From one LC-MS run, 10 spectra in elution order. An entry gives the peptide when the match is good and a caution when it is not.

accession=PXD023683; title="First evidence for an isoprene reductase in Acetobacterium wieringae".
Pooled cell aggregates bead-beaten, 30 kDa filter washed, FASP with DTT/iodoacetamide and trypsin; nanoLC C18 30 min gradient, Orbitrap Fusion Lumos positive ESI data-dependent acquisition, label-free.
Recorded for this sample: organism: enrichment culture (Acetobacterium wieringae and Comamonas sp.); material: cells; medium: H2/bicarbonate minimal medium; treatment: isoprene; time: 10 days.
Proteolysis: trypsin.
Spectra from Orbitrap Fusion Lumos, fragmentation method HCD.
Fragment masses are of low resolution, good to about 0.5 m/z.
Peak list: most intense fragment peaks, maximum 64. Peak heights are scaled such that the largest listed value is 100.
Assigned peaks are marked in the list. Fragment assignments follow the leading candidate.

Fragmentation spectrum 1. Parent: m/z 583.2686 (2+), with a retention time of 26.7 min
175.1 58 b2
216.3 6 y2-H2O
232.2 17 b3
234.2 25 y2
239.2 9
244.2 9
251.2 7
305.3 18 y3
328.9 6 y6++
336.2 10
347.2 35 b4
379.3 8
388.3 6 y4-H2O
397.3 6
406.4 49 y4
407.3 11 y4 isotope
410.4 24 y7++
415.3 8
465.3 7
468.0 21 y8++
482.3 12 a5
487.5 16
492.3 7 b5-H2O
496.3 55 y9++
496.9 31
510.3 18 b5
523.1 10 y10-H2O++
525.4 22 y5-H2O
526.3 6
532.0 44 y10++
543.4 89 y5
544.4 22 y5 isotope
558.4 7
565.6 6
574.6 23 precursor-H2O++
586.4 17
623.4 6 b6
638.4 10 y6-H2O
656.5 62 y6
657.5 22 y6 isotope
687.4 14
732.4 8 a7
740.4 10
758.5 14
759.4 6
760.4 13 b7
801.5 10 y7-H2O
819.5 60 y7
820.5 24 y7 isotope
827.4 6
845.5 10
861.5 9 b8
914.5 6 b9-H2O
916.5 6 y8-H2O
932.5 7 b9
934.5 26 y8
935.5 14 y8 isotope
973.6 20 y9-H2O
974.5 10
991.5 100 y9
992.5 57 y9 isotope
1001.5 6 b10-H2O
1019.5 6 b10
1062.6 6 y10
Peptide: CAGDYLHTASK
Estimated confidence: 0.99
Calculated monoisotopic mass: 1164.5234 Da
Mass error: -0.6 ppm
Observed mass: 1164.523 Da

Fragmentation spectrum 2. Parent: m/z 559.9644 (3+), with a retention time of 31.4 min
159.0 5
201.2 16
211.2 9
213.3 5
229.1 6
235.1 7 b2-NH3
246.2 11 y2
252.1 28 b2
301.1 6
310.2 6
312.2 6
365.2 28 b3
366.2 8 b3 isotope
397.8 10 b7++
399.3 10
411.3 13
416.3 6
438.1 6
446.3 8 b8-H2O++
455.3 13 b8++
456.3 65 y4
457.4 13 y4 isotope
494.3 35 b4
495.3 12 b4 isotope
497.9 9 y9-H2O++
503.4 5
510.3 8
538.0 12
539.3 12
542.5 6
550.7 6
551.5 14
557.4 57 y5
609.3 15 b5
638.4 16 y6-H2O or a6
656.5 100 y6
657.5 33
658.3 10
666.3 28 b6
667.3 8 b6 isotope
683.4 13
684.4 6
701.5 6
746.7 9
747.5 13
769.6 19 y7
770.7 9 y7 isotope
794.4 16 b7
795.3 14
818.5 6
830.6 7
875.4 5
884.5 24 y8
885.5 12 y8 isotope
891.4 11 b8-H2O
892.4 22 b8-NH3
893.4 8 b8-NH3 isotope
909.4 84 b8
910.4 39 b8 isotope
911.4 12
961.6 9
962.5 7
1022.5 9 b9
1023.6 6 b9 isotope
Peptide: NHIEN[Deamidated]GQDIVTPLVK
Estimated confidence: 0.95
Calculated monoisotopic mass: 1676.8733 Da
Mass error: -1.2 ppm
Observed mass: 1676.871 Da

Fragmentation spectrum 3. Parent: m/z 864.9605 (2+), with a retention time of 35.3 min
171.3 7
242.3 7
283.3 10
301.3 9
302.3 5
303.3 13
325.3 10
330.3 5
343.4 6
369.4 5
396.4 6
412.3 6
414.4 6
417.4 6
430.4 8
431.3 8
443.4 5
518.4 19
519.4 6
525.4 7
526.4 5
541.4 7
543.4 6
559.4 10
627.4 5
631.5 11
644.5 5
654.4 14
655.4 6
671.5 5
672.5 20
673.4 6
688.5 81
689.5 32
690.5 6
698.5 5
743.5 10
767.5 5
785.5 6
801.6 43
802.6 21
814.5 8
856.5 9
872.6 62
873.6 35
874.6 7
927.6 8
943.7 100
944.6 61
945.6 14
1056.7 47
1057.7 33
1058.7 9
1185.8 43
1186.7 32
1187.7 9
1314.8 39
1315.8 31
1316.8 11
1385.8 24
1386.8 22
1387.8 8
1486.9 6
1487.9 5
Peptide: no peptide assigned
Observed mass: 1727.906 Da

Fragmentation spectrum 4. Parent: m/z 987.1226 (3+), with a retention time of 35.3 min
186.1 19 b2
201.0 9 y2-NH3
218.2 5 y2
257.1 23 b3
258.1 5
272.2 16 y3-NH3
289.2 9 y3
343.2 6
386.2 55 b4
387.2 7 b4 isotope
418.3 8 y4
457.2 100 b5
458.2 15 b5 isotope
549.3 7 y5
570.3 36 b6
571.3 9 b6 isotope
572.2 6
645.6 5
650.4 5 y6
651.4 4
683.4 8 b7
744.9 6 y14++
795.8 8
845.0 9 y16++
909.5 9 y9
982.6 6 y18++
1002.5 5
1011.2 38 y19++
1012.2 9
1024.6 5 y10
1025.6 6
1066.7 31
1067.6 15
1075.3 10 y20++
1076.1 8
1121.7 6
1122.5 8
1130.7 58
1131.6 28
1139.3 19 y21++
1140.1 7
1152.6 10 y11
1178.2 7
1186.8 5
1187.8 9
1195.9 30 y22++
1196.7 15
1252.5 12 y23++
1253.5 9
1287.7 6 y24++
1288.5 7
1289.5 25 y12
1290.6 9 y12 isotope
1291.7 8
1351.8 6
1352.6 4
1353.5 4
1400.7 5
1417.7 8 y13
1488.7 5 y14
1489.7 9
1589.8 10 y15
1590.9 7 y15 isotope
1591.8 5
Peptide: [Carbamyl]-AAAEALIQQGC[Carbamidomethyl]DVTAQHQDSTATMEAAK
Estimated confidence: 0.90
Calculated monoisotopic mass: 2958.3447 Da
Mass error: +0.4 ppm
Observed mass: 2958.346 Da

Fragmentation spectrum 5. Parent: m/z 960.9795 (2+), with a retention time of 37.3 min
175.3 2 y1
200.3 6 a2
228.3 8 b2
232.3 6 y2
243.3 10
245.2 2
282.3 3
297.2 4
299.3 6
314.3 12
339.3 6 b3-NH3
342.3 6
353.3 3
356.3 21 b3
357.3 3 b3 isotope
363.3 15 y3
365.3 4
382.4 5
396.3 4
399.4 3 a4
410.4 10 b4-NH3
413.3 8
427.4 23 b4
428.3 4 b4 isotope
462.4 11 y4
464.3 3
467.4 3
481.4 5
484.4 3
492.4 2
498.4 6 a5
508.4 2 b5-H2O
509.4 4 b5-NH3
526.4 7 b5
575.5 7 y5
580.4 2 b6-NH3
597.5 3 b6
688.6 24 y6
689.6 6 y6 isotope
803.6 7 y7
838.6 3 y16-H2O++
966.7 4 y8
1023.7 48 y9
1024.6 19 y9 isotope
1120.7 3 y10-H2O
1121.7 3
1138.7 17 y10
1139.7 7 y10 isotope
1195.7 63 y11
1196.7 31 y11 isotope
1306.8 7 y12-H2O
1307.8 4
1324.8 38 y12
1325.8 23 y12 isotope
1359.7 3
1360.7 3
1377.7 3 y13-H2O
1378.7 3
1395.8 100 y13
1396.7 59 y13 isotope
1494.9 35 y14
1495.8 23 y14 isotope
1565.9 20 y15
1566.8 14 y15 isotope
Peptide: LNQAVAEGN[Deamidated]GYDLLVMGR
Estimated confidence: 0.95
Calculated monoisotopic mass: 1919.9411 Da
Mass error: +1.7 ppm
Observed mass: 1919.944 Da

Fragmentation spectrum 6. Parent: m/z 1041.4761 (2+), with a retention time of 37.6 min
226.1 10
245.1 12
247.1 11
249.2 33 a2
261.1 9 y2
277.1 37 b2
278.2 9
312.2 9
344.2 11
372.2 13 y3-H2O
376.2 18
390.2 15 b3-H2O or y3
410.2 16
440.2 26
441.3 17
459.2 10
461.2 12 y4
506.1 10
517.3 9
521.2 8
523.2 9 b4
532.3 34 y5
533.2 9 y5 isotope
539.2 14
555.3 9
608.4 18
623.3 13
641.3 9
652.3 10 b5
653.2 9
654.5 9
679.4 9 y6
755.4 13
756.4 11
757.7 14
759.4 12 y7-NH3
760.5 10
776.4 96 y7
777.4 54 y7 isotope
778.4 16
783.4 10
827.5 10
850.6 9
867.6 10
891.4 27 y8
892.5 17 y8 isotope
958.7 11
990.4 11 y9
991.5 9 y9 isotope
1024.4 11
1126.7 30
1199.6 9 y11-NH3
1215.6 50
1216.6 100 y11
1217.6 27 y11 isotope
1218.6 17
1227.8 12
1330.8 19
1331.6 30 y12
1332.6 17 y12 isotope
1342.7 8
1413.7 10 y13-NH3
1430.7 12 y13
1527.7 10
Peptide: LYMDEVDPQ[Deamidated]VDPFAAENK
Estimated confidence: 0.65
Close rivals: LYMDEVDPQVDPFAAENK selected as M+1, probability 0.10
Observed mass: 2080.938 Da

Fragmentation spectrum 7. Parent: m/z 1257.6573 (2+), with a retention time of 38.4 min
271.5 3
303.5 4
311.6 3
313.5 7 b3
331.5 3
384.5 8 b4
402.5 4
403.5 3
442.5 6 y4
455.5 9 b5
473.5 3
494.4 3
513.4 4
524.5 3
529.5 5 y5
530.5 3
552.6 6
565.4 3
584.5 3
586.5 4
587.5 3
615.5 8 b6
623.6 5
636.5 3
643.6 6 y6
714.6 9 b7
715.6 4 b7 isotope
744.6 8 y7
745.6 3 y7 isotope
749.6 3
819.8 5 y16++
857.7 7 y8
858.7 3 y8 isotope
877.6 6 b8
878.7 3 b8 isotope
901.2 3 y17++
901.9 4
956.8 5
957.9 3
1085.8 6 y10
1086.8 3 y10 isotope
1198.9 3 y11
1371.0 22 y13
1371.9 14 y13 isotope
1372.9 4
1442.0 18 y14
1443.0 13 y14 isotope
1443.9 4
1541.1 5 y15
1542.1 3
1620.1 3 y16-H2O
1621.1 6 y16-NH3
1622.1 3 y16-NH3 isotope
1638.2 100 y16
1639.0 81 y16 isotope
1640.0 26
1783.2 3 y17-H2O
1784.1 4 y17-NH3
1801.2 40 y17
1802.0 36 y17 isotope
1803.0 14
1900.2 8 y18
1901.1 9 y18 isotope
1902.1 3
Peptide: ALQAAC[Carbamidomethyl]VYPVAN[Deamidated]GIEVLTNSPAVR
Estimated confidence: 0.90
Calculated monoisotopic mass: 2513.2948 Da
Mass error: +2.1 ppm
Observed mass: 2513.300 Da

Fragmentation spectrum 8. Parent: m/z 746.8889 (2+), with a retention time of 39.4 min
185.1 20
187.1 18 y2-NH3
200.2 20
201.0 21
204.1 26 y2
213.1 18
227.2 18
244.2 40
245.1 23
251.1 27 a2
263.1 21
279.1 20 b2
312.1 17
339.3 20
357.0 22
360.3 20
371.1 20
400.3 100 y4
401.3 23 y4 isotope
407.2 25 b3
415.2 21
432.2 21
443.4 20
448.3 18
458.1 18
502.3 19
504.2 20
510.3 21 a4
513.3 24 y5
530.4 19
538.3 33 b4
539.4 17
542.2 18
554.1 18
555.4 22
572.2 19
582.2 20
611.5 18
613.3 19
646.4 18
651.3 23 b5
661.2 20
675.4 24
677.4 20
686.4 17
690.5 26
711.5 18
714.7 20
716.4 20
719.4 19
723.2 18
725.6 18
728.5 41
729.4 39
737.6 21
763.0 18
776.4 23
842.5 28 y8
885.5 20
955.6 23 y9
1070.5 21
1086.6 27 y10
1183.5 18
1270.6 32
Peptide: N[Deamidated]YQMLEVTIPVGK
Estimated confidence: 0.98
Calculated monoisotopic mass: 1491.7643 Da
Mass error: -0.7 ppm
Observed mass: 1491.763 Da

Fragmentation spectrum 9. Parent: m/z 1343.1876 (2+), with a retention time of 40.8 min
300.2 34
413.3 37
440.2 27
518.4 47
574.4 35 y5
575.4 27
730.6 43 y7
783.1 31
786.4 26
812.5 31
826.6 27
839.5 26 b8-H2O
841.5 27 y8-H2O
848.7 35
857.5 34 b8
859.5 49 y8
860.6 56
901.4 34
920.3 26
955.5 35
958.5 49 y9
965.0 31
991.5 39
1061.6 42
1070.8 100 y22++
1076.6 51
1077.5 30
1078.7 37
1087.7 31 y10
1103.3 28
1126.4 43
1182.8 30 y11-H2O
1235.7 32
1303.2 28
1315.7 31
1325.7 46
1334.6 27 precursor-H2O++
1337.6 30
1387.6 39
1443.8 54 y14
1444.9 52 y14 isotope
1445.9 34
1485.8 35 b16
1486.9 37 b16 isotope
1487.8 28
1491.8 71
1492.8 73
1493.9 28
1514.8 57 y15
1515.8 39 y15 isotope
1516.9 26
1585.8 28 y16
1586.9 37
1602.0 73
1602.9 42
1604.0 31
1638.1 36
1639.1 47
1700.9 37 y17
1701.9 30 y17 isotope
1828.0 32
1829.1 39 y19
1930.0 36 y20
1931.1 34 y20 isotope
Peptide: IGVFEPLTGAN[Deamidated]AAGGELEVEGVELANK
Estimated confidence: 0.80
Observed mass: 2684.361 Da

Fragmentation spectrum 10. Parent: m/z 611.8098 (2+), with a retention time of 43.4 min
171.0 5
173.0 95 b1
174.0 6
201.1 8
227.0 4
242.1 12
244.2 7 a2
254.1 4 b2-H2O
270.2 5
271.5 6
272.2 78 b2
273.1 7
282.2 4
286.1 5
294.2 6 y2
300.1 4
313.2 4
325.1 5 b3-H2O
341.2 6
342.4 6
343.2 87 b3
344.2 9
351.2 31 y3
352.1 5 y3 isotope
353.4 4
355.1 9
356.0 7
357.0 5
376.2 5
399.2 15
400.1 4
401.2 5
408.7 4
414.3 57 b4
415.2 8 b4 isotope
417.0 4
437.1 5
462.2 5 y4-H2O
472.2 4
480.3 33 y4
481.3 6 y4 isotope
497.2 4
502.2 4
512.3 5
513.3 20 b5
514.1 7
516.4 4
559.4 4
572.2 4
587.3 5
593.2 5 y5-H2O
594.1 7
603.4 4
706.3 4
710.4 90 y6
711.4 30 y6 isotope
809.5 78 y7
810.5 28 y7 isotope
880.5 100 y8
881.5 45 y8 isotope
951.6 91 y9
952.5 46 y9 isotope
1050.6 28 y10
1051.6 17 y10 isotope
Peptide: [Carbamyl]-EVAAVVMEGFK
Estimated confidence: 0.90
Calculated monoisotopic mass: 1221.6064 Da
Mass error: -1.1 ppm
Observed mass: 1221.605 Da